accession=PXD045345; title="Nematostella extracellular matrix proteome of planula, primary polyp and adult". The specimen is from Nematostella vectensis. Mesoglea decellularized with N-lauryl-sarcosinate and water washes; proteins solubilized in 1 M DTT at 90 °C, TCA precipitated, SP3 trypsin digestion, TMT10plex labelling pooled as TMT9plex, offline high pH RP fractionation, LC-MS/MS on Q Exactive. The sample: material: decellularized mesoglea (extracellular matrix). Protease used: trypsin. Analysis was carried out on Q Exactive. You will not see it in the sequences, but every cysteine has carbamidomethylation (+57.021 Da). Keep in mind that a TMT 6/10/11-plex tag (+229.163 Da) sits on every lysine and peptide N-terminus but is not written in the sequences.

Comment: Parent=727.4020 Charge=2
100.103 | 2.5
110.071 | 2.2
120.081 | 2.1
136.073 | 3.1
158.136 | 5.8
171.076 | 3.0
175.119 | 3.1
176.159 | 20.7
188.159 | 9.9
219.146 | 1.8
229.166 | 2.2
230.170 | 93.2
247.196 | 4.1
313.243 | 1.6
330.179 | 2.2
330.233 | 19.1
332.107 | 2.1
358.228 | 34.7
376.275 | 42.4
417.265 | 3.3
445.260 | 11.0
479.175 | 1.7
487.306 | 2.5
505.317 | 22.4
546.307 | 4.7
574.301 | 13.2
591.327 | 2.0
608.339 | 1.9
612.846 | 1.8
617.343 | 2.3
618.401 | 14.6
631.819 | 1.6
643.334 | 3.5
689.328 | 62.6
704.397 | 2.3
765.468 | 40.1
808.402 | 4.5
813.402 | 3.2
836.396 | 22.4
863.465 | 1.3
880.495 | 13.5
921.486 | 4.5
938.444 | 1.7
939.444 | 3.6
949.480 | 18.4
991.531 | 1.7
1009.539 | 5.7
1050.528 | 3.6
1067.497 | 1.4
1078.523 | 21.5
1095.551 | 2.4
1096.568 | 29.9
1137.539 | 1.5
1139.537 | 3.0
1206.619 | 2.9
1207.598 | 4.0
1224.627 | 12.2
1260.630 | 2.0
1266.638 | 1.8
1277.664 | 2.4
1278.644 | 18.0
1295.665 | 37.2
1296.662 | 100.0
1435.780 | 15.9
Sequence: QSEDFLEK
Confidence: 99%
Not ruled out: none
Modifications: only the fixed ones; Molecular formula: C59[13C]8H106N12[15N]2O21; Calculated mass: 1452.7866 Da; Precursor error: +2.0 ppm; Matched intensity: 63%; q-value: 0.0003; Neutral mass: 1452.789 Da; Order not fixed by the main ion series: none
Peak labels:
m/z 120.081: Imm-F
m/z 230.170: tag ion
m/z 330.233: a1
m/z 332.107: int SED
m/z 358.228: b1
m/z 376.275: y1
m/z 417.265: a2
m/z 445.260: b2
m/z 479.175: int SEDF
m/z 487.306: y2-H2O
m/z 505.317: y2
m/z 546.307: a3
m/z 574.301: b3
m/z 618.401: y3
m/z 689.328: b4
m/z 765.468: y4
m/z 808.402: a5
m/z 836.396: b5
m/z 863.465: y5-NH3
m/z 880.495: y5
m/z 921.486: a6
m/z 949.480: b6
m/z 991.531: y6-H2O
m/z 1009.539: y6
m/z 1050.528: a7
m/z 1078.523: b7
m/z 1096.568: y7